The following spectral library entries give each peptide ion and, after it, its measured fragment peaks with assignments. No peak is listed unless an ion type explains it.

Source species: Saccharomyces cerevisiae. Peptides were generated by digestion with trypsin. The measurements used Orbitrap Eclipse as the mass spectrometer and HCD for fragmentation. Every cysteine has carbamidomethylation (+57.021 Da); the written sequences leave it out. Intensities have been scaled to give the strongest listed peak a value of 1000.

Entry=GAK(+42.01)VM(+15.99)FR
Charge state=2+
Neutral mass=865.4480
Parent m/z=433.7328
ProductMz | rel. int. | label
101.07 | 228 | a2
112.09 | 21 | imm R-NH3
120.08 | 266 | imm F
126.09 | 1000 | imm K(ac)-NH3
129.07 | 123 | b2
143.12 | 50 | imm K(ac)
158.09 | 53 | y1-NH3
175.12 | 292 | y1
281.16 | 25 | b3-H2O
299.17 | 288 | b3
305.16 | 50 | y2-NH3
322.19 | 128 | y2
337.70 | 82 | y5-CH4SO++
369.70 | 105 | y5++
405.23 | 365 | y6++
469.22 | 352 | y3
504.29 | 782 | y4-CH4SO
568.29 | 578 | y4
674.40 | 415 | y5-CH4SO
738.40 | 154 | y5
//
Confidence: confident, 99%

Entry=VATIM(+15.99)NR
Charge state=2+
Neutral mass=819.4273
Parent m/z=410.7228
ProductMz | rel. int. | label
112.09 | 72 | imm R-NH3
143.12 | 291 | a2
158.09 | 171 | y1-NH3
171.11 | 154 | b2
175.12 | 908 | y1
254.15 | 226 | b3-H2O
352.18 | 100 | y6-H2O++
372.20 | 138 | y3-CH4SO
378.72 | 150 | prec-CH4SO++
436.20 | 169 | y3
485.28 | 127 | y4-CH4SO
549.28 | 59 | y4
586.33 | 1000 | y5-CH4SO
650.33 | 399 | y5
657.37 | 346 | y6-CH4SO
721.37 | 164 | y6
//
Confidence: probable, 90%